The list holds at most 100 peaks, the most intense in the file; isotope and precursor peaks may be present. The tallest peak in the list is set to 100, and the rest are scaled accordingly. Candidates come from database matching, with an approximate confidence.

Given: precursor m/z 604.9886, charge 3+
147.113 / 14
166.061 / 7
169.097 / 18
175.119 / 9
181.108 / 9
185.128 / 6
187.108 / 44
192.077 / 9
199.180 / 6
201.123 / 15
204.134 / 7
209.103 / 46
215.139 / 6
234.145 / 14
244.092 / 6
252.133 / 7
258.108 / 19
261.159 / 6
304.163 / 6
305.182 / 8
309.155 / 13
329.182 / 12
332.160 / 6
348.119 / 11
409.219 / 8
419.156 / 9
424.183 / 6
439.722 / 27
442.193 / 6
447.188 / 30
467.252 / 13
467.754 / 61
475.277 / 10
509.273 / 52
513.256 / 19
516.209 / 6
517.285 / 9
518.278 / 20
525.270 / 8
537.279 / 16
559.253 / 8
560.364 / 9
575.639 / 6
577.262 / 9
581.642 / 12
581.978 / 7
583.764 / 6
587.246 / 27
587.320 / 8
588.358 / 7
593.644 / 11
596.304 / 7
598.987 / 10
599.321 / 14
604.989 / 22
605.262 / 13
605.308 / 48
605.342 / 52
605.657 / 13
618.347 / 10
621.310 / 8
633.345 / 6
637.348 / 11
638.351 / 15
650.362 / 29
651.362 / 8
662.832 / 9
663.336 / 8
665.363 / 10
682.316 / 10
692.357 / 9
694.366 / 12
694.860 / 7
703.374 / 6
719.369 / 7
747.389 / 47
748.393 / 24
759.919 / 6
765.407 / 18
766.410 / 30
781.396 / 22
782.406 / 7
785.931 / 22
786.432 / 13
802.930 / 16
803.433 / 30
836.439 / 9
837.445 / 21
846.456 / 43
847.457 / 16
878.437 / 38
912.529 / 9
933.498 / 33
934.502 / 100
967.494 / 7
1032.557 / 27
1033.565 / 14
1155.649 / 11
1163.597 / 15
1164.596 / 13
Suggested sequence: AHSIQIMK(+58.01)VEEIAASK
Certainty: 75%
Other contenders: n/a
Fragment assignments:
147.113 y1
181.108 a2
209.103 b2
234.145 y2
305.182 y3
329.182 int(SIQ)
409.219 b4
537.279 b5
598.987 p-H2O^3+
599.321 p-H2O^3+ isotope
604.989 p^3+
618.347 y6
650.362 b6
651.362 b6 isotope
662.832 b11^2+
663.336 b11^2+ isotope
694.366 y12-NH3^2+
719.369 b12^2+
747.389 y7
748.393 y7 isotope
781.396 b7
782.406 b7 isotope
802.930 y14^2+
803.433 y14^2+ isotope
846.456 y8
847.457 y8 isotope
967.494 b8
1032.557 y9
1033.565 y9 isotope
1163.597 y10
1164.596 y10 isotope

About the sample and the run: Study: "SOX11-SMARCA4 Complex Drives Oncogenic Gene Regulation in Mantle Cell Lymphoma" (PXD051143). The specimen is from Homo sapiens. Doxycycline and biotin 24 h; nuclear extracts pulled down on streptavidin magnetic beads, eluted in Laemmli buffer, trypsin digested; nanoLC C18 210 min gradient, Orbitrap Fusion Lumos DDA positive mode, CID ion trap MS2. Experimental condition: strain: JVM2; material: nuclear protein extract; genotype: BioID2-SOX11 fusion; treatment: doxycycline 0.1 ug/mL and biotin 50 uM; time: 24 h; extract: streptavidin pull-down of biotinylated proteins. Protease: trypsin. Acquired on Orbitrap Fusion Lumos with HCD.